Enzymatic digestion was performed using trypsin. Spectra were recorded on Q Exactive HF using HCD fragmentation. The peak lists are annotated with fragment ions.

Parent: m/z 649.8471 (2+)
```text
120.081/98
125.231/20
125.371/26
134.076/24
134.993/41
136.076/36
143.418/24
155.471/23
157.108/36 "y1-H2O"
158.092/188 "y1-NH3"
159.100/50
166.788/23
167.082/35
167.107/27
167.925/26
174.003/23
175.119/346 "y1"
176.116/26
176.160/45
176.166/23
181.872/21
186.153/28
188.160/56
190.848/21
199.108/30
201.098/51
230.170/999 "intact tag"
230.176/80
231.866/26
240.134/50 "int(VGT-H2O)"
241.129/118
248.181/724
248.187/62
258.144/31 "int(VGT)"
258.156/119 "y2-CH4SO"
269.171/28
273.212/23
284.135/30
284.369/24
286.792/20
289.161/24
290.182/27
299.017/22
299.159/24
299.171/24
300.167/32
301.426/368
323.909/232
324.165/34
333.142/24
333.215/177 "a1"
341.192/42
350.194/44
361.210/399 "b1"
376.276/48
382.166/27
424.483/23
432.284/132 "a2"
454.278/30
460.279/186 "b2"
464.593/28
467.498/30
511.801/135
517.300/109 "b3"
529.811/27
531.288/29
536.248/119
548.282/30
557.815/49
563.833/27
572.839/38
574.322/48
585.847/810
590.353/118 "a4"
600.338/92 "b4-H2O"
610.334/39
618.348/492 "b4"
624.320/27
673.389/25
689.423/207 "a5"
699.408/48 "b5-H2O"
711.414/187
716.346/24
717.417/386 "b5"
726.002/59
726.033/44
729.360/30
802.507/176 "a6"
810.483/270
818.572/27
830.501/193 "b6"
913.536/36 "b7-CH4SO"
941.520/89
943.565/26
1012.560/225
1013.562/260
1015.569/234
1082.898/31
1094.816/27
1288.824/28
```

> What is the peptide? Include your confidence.
(tmt)-MVGTVIM(ox)M(ox)R
Match confidence: 99%